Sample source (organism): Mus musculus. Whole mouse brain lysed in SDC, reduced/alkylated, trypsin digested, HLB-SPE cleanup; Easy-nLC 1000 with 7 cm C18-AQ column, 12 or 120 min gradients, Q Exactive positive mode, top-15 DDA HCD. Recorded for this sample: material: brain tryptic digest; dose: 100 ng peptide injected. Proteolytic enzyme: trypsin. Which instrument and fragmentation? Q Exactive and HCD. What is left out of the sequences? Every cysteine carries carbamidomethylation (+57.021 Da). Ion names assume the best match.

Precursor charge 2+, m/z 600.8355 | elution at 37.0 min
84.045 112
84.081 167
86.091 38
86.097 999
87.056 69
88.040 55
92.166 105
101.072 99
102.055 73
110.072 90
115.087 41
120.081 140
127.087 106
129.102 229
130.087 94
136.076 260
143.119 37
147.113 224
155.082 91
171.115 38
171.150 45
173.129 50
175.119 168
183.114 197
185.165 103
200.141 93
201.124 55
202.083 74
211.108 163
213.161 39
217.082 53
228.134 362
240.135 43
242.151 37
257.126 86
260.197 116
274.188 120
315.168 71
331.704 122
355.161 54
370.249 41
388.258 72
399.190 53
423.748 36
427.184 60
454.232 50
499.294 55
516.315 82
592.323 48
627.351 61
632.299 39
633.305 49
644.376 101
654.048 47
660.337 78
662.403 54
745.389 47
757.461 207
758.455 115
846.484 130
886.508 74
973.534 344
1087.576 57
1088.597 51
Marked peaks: Imm-L/I 86.097, b2 228.134, y8 973.534, y1-H2O 129.102, y1 147.113, y6 757.461, Imm-K-NH3 84.081, b2-NH3 211.108, y2 260.197, Imm-E-H2O 84.045, y5 644.376, Imm-Q 101.072, y1-NH3 130.087, a2 200.141, int. QQ 257.126, y4 516.315, y7 886.508, int. NS 202.083, Imm-E 102.055, y3 388.258, b3 315.168, Imm-N 87.056, y5-NH3 627.351, b4-NH3 427.184, y9 1087.576, y4-NH3 499.294, int. SE 217.082, prec-NH3(2+) 592.323, y3-H2O 370.249, int. LQ 242.151
Assignment: LNSELQQQLK
Certainty: 99%
Mods: none | Chemical formula: C51H89N15O18 | Explained intensity: 61% | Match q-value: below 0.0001 | Neutral mass: 1199.656 Da | Residues the ladder does not order: none